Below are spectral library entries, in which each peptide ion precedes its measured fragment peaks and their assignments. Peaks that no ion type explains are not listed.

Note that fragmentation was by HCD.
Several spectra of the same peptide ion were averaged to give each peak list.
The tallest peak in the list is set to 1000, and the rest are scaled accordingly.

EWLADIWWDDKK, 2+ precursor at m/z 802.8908
129.102 = 38 = y1-H2O; 147.112 = 40 = y1; 159.092 = 48 = W immonium; 275.206 = 211 = y2; 288.134 = 174 = a2;
298.117 = 246 = b2-H2O; 316.129 = 421 = b2; 317.128 = 60 = b2 isotope; 390.233 = 47 = y3; 411.202 = 261 = b3-H2O;
429.212 = 199 = b3; 505.259 = 159 = y4; 597.267 = 84 = b5-H2O; 615.279 = 72 = b5; 645.328 = 97 = y10^2+;
691.341 = 246 = y5; 728.362 = 85 = b6; 793.883 = 1000 = precursor-H2O^2+; 877.417 = 367 = y6; 990.507 = 88 = y7;
1105.531 = 312 = y8; 1176.571 = 469 = y9; 1289.657 = 317 = y10
How sure: 0.99

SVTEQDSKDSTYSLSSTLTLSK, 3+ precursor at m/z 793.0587
147.113 = 69 = y1; 159.112 = 1000 = a2; 173.128 = 157 = int VT-CO; 187.107 = 445 = b2; 187.143 = 62 = int TL-CO;
189.086 = 68 = int ST; 197.127 = 84 = int TL-H2O; 201.123 = 95 = int VT; 203.102 = 118 = int TE-CO; 215.137 = 81 = int TL;
216.134 = 92 = y2-H2O; 231.096 = 329 = int TE; 234.143 = 383 = y2; 251.101 = 80 = int YS; 258.107 = 92 = int EQ;
270.144 = 86 = b3-H2O; 288.153 = 94 = b3; 347.224 = 96 = y3; 448.272 = 298 = y4; 561.363 = 122 = y5;
749.435 = 87 = y7; 836.461 = 572 = y8; 949.551 = 106 = y9; 1036.586 = 382 = y10
How sure: 0.99